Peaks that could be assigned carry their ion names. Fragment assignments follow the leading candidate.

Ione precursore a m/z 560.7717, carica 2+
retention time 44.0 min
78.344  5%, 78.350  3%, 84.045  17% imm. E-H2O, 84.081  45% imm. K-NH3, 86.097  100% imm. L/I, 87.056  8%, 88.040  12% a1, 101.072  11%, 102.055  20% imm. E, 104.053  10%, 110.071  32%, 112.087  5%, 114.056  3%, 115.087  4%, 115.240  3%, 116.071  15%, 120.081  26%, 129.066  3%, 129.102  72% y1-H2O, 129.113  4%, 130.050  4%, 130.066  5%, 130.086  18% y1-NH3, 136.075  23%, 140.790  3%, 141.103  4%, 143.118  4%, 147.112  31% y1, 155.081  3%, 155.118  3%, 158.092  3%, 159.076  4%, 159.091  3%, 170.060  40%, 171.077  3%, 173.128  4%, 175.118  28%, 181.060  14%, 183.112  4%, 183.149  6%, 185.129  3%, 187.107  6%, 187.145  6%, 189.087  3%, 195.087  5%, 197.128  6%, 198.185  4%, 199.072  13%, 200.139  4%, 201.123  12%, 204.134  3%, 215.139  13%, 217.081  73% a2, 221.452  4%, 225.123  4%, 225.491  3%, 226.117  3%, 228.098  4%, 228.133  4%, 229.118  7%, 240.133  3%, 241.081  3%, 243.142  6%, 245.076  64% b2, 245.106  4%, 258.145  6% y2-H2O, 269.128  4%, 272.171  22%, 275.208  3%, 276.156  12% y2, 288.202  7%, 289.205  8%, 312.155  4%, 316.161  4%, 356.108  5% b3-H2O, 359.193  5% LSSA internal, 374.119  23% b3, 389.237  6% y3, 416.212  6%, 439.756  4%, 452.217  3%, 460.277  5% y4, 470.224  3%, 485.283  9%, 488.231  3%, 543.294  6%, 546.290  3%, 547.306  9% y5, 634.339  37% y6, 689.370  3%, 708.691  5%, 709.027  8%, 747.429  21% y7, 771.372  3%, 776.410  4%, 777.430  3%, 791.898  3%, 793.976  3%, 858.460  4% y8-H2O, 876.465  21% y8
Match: DEELSSALEK
Est. probability: 0.99
Mods: none
Molecular formula: C46H77N11O21
Monoisotopic mass: 1119.5295 Da
Error: -0.6 ppm
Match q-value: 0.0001
Protein match: Tumor susceptibility gene 101 protein (TSG101, Q99816)
Protein positions: 295-304
Protein's organism: Homo sapiens
Residues the ladder does not order: D1-E2

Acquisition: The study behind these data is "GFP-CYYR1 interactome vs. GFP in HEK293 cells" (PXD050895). The sample analysed here came from Homo sapiens. Experimental condition: strain: HEK293; material: cell lysate; extract: GFP-Trap affinity pull-down. Enzymatic digestion was performed using trypsin. Instrument: Q Exactive HF-X; fragmentation: HCD.